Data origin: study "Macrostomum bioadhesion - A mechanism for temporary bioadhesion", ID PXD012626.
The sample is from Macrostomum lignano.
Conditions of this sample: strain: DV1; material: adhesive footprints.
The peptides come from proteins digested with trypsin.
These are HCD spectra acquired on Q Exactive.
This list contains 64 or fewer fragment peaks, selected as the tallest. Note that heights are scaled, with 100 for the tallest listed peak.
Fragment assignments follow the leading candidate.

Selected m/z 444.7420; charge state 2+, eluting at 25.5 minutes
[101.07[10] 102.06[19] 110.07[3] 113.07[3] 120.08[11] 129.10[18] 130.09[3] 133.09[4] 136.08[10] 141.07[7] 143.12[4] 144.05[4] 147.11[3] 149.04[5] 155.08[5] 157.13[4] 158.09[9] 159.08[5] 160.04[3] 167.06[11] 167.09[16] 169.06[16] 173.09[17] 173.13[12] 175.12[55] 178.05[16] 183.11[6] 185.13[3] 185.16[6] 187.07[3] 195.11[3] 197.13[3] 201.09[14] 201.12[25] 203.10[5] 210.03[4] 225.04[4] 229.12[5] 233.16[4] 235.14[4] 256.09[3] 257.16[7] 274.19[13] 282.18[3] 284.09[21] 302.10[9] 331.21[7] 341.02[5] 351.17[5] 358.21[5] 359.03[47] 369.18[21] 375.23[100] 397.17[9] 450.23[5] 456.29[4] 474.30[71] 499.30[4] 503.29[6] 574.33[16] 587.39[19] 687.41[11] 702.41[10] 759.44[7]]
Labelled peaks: y1 175.12, y2 274.19, y3 375.23, y4 474.30, y5 587.39, y6 702.41, y7 759.44, b2 187.07, b3 302.10, y1-NH3 158.09, y2-NH3 257.16, y3-NH3 358.21, y4-H2O 456.29, b2-H2O 169.06, b3-H2O 284.09, b4-H2O 397.17, a1 102.06, a2 159.08, internal VT-CO 173.13, internal VT-H2O 183.11, internal VT 201.12, internal DL 229.12
Proposed sequence: EGDLVTVR, probability 99%
Mods: none; Monoisotopic mass: 887.4712 Da; Intensity explained: 56%; Bonds covered: 7 of 7; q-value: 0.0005; Measured neutral mass: 887.469 Da